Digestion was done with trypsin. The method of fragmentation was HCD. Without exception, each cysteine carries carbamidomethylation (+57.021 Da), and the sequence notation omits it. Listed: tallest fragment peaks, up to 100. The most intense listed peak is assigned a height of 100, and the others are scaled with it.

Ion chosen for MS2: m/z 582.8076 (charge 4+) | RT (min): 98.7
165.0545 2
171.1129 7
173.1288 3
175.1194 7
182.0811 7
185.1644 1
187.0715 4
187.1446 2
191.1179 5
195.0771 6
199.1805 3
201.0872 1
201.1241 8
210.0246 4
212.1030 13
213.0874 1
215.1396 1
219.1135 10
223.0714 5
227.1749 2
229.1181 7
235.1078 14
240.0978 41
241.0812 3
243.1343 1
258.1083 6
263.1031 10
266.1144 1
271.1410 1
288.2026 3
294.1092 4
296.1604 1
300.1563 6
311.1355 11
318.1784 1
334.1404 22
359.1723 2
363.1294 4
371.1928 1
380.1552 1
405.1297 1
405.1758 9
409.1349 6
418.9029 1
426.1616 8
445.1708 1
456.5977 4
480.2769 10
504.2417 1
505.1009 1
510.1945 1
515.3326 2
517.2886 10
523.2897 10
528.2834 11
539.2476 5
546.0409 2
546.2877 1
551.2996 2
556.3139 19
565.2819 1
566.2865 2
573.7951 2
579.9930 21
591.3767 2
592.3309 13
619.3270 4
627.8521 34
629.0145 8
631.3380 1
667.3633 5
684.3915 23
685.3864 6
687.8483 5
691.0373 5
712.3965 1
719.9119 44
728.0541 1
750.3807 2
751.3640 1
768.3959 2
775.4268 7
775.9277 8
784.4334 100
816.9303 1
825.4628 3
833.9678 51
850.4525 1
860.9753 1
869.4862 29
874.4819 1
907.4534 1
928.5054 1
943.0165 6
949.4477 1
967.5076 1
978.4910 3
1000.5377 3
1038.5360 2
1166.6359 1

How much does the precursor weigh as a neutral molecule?
Result 2327.201 Da; calc: (m/z − 1.00728) × 4.

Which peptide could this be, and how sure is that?
EQADFAVEALAKATYERLFR, 99%

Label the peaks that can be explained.
y1 (175.1194); y4 (591.3767); y8^2 (528.2834); y9^2 (592.3309); y10^2 (627.8521); y10^3 (418.9029); y11^2 (684.3915); y11^3 (456.5977); y12^2 (719.9119); y12^3 (480.2769); y13^2 (784.4334); y13^3 (523.2897); y14^2 (833.9678); y14^3 (556.3139); y15^2 (869.4862); y15^3 (579.9930); y16^2 (943.0165); y16^3 (629.0145); y17^2 (1000.5377); y17^3 (667.3633); y18^3 (691.0373); b2 (258.1083); y7-17 (967.5076); y8-17 (1038.5360); y9-17 (1166.6359); y13-18^2 (775.4268); y15-17^2 (860.9753); b2-18 (240.0978); b2-17 (241.0812); b3-18 (311.1355); b4-18 (426.1616); int. AV (171.1129); int. AD (187.0715); int. FA-28 (191.1179); int. EA (201.0872); int. VE-28 (201.1241); int. FA (219.1135); int. VE (229.1181); int. DF-28 (235.1078); int. DF (263.1031); int. AVE (300.1563); int. FAV (318.1784); int. ADF (334.1404); int. AVEA (371.1928); int. ADFA (405.1758); y13-18^2+i (775.9277)